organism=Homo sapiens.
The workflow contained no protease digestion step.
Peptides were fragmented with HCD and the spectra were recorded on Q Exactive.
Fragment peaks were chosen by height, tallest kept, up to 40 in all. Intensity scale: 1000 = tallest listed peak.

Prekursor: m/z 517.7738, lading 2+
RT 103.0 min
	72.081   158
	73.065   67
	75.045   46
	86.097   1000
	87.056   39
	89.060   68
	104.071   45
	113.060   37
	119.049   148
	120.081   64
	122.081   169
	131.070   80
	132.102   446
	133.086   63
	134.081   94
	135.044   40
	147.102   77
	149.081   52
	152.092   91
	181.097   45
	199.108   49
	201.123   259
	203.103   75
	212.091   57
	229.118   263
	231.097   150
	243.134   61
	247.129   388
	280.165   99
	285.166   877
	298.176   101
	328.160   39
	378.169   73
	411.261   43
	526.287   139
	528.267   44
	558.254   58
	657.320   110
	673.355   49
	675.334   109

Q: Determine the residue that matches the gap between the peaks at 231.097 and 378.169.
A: The interval measures 147.072 and matches phenylalanine (F), residue mass 147.068.

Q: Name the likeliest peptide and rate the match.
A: TEFPTVLDI (0.99)

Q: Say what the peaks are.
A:
86.097	immonium L/I
132.102	y1
247.129	y2
229.118	y2-H2O
201.123	internal TV
72.081	immonium V
231.097	b2
526.287	internal PTVLD
657.320	b6-H2O
675.334	b6
298.176	internal PTV
280.165	internal PTV-H2O
203.103	a2
378.169	b3
120.081	immonium F
558.254	b5-H2O
199.108	internal PT
181.097	internal PT-H2O
411.261	internal PTVL